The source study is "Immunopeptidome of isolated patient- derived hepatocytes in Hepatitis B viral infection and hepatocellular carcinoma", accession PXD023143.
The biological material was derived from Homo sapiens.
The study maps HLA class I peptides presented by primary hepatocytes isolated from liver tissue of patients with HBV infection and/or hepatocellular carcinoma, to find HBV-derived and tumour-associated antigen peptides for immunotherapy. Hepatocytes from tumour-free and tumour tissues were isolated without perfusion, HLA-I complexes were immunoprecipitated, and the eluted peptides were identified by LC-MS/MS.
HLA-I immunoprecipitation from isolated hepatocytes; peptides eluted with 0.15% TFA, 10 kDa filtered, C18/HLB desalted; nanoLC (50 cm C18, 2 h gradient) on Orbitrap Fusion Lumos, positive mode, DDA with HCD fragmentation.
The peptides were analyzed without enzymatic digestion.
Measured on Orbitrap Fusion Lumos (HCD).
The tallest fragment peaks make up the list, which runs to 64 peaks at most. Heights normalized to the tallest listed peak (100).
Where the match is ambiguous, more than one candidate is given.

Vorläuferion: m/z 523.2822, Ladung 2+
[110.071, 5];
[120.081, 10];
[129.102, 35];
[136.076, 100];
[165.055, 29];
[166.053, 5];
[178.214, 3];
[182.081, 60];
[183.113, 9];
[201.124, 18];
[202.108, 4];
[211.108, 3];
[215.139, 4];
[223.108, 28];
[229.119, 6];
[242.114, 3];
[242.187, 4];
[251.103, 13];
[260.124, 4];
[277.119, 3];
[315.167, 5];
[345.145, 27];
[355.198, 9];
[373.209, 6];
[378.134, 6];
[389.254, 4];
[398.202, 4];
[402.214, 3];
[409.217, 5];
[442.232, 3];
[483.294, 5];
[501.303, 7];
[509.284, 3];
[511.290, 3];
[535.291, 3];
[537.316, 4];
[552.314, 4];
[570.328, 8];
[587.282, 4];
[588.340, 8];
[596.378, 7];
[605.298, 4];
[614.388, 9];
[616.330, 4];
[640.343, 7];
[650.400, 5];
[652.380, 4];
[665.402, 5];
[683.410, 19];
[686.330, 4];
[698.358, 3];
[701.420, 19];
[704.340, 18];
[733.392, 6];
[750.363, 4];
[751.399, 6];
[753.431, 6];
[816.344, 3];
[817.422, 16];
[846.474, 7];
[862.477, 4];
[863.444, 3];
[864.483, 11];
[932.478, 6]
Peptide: IKSATISYY
Conf.: confident
Elemental formula: C49H76N10O15 | Precursor error: +0.7 ppm | Explained intensity: 57% | Bonds covered: 6 of 8 | Observed mass: 1044.550 Da | Residues the ladder does not order: S3-T5
Fragment matches: 136.076: imm. Y, 182.081: y1, 183.113: IS-H2O internal, 201.124: IS internal, 215.139: TI internal, 223.108: SY-CO internal, 242.114: SAT-H2O internal, 242.187: b2, 251.103: SY internal, 260.124: SAT internal, 345.145: y2, 373.209: SATI internal, 483.294: b5-H2O, 501.303: b5, 596.378: b6-H2O, 614.388: b6, 683.410: b7-H2O, 701.420: b7, 846.474: b8-H2O, 864.483: b8, 932.478: y8